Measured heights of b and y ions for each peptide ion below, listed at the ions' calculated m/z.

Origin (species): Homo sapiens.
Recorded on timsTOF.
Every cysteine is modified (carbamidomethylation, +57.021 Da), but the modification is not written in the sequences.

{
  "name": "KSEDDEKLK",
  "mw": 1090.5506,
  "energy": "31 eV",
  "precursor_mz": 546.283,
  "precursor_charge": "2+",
  "peakList": [[704.273, 100, "b6"], [963.463, 100, "y8"], [388.292, 95, "y3"], [460.204, 93, "b4"], [747.388, 84, "y6"], [832.368, 80, "b7"], [575.231, 67, "b5"], [517.334, 62, "y4"], [945.452, 55, "b8"], [632.361, 46, "y5"], [876.431, 44, "y7"]]
}

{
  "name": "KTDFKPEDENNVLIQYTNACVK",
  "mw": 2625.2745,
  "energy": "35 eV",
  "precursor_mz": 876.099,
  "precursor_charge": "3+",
  "peakList": [[967.978, 100, "b16^2"], [822.417, 70, "b14^2"], [709.333, 61, "b12^2"], [1068.026, 57, "y18^2"], [548.776, 57, "y9^2"], [886.447, 55, "b15^2"], [1191.057, 53, "b20^2"], [983.461, 51, "y8"], [492.245, 45, "b4"], [1141.560, 45, "y19^2"], [765.875, 38, "b13^2"], [855.403, 38, "y7"], [692.340, 35, "y6"], [890.930, 34, "y15^2"], [1096.546, 32, "y9"], [659.799, 32, "b11^2"], [406.212, 31, "y3"], [620.340, 30, "b5"], [591.292, 28, "y5"], [477.249, 22, "y4"]]
}

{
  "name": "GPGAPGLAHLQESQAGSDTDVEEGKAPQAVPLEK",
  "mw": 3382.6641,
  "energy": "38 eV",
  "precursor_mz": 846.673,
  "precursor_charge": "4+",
  "peakList": [[608.309, 100, "b13^2"], [1128.580, 57, "b12"], [283.140, 49, "b4"], [1128.553, 49, "y22^2"], [1193.074, 49, "y23^2"], [585.361, 49, "y5"], [956.979, 49, "y18^2"], [881.509, 48, "y8"], [500.272, 47, "b11^2"], [276.155, 45, "y2"], [672.339, 43, "b14^2"], [569.335, 41, "y11^2"], [871.478, 41, "b10"], [540.824, 40, "y10^2"], [1216.570, 39, "b25^2"], [656.398, 39, "y6"], [380.193, 37, "b5"], [486.292, 37, "y4"], [1021.008, 37, "y20^2"], [1137.663, 36, "y11"], [698.378, 36, "y13^2"], [952.546, 36, "y9"], [985.489, 35, "y19^2"], [389.239, 34, "y3"], [1300.615, 34, "b27^2"], [633.856, 32, "y12^2"], [707.857, 29, "b15^2"], [1152.522, 25, "b24^2"], [758.394, 13, "b9"], [1215.612, 11, "b13"]]
}

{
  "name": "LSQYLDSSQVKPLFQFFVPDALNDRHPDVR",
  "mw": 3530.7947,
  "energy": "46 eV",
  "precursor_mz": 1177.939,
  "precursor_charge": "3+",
  "peakList": [[720.356, 100, "b6"], [274.187, 70, "y2"], [596.813, 67, "y10^2"], [1142.087, 61, "y19^2"], [1093.561, 60, "y18^2"], [623.326, 45, "y5"], [894.454, 44, "y7"], [899.455, 35, "y15^2"], [1022.479, 30, "b9"]]
}

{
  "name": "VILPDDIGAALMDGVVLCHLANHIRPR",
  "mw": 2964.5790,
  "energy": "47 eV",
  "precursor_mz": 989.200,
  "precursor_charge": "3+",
  "peakList": [[766.435, 100, "b7"], [944.493, 96, "y16^2"], [272.172, 86, "y2"], [1272.152, 83, "y23^2"], [894.493, 71, "b9"], [1320.678, 71, "y24^2"]]
}